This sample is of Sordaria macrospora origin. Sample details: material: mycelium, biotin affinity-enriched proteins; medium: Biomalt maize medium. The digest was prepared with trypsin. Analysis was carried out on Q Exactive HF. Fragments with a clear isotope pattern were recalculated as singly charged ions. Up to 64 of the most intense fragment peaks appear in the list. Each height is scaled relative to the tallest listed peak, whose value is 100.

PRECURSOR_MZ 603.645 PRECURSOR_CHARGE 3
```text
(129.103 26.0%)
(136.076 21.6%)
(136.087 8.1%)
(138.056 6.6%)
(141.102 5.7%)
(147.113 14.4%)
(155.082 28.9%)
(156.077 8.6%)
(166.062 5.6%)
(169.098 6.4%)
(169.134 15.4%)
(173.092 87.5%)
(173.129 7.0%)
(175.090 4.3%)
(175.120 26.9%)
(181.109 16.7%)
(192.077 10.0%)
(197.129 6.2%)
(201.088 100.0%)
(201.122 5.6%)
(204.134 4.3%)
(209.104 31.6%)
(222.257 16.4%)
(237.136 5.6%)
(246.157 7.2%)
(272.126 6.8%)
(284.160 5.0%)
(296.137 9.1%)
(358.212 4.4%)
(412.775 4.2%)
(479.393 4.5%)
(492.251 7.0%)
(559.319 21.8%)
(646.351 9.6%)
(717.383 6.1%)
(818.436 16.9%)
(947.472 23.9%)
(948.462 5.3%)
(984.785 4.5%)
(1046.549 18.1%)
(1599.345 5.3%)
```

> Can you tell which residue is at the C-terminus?
R, that is, arginine.

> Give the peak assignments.
  175.120 y1 +R
  559.319 y5
  646.351 y6 +S
  717.383 y7 +A
  818.436 y8 +T
  947.472 y9 +E
  1046.549 y10 +V
  201.088 b2 +AE
  272.126 b3 +A
  358.212 y3-NH3
  173.092 a2
  141.102 internal-AP-CO
  169.098 internal-AP
  169.134 internal-PV-CO
  173.129 internal-SI-CO
  181.109 internal-AH-CO
  197.129 internal-PV
  201.122 internal-SI
  209.104 internal-AH
  237.136 internal-HV
  284.160 internal-PVS
  296.137 internal-SAH

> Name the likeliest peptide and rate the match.
1. AEAPVSAHVETASPSISR (prob. 0.99)

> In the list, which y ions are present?
y1, y5, y6, y7, y8, y9 and y10.

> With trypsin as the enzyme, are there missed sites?
There are none.